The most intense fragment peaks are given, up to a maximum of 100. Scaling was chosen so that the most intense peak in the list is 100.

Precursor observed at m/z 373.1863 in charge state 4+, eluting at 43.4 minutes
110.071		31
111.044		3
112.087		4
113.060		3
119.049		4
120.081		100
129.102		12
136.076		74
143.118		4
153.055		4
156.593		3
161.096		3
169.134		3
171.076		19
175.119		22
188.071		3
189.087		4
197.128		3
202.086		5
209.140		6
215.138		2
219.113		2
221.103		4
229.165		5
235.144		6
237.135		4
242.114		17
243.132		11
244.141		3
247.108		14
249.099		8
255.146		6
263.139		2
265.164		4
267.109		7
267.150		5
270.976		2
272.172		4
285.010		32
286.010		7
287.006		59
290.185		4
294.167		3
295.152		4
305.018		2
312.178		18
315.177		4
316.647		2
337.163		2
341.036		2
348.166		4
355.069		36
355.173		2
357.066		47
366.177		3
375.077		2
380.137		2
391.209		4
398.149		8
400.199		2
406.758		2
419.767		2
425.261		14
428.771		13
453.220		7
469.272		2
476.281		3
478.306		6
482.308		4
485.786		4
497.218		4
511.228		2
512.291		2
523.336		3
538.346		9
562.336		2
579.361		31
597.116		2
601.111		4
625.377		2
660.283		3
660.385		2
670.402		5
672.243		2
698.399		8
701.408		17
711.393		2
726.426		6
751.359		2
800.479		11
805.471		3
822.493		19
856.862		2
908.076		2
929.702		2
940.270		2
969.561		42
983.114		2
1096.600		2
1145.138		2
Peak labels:
| m/z | ion |
|---|---|
| 175.119 | y1 +R |
| 312.178 | y2 +H |
| 156.593 | y2(2+) |
| 425.261 | y3 +I |
| 538.346 | y4 +L |
| 701.408 | y5 +Y |
| 800.479 | y6 +V |
| 469.272 | y7(2+) +H |
| 294.167 | y2-18 |
| 295.152 | y2-17 |
| 672.243 | b5-18 |
| 348.166 | EHV-18 internal |
| 366.177 | EHV internal |
| 380.137 | MEH-18 internal |
| 398.149 | MEH internal |
| 400.199 | HVY internal |
| 497.218 | MEHV internal |
| 110.071 | imm H |
| 112.087 | imm R-17 |
| 136.076 | imm Y |
Call: EYMEHVYLIHR 99%
Mods: none
Formula: C68H100N18O18S
Theoretical neutral mass: 1488.7184 Da
Precursor mass error: -1.5 ppm
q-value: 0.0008
Neutral mass: 1488.716 Da
Residues whose order the peaks leave open: E1-E4

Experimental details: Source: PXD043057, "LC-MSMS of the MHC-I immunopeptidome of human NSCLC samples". In terms of species, the sample is from Homo sapiens. Protease: none. The experiment used orbitrap as its mass spectrometer.